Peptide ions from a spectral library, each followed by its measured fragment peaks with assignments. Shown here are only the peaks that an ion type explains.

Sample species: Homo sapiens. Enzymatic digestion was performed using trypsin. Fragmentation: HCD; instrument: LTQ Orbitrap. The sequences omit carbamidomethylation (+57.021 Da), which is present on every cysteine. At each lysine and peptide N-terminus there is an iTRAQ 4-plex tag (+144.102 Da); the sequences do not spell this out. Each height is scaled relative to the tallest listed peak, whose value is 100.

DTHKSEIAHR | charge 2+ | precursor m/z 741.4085
110.071	54 [imm(H)]
112.086	18 [imm(R-NH3)]
158.092	20 [y1-NH3]
175.118	43 [y1]
361.183	11 [b2]
383.215	16 [y3]
492.787	21 [y7 2+]
496.297	54 [y4]
561.317	24 [y8 2+]
611.842	100 [y9 2+]
625.336	15 [y5]
712.372	48 [y6]
732.403	30 [precursor-H2O 2+]
Match probability: 0.99

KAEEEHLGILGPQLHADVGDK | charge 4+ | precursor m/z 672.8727
110.071	48 [imm(H)]
145.108	16 [whole tag]
209.103	7 [int. HA]
226.119	9 [int. PQ]
251.150	7 [int. HL]
274.188	5 [y1-NH3]
291.215	100 [y1]
309.196	8 [b3 2+]
373.718	12 [b4 2+]
406.242	7 [y2]
438.239	23 [b5 2+]
443.231	10 [y7 2+]
445.252	8 [y3-H2O]
463.263	28 [y3]
497.762	9 [b6-H2O 2+]
506.768	55 [b6 2+]
562.331	34 [y4]
591.822	29 [b8 2+]
612.327	12 [y10 2+]
617.388	11 [b3]
640.840	19 [y11 2+]
648.361	10 [b9 2+]
648.865	12 [b9 2+ 13C]
677.358	23 [y5]
697.380	11 [y12 2+]
697.883	12 [y12 2+ 13C]
704.906	6 [b10 2+]
733.422	9 [b11 2+]
733.917	9 [b11 2+ 13C]
746.428	22 [b4]
748.394	30 [y6]
782.434	7 [y14 2+]
782.934	12 [y14 2+ 13C]
875.469	26 [b5]
Match probability: 0.99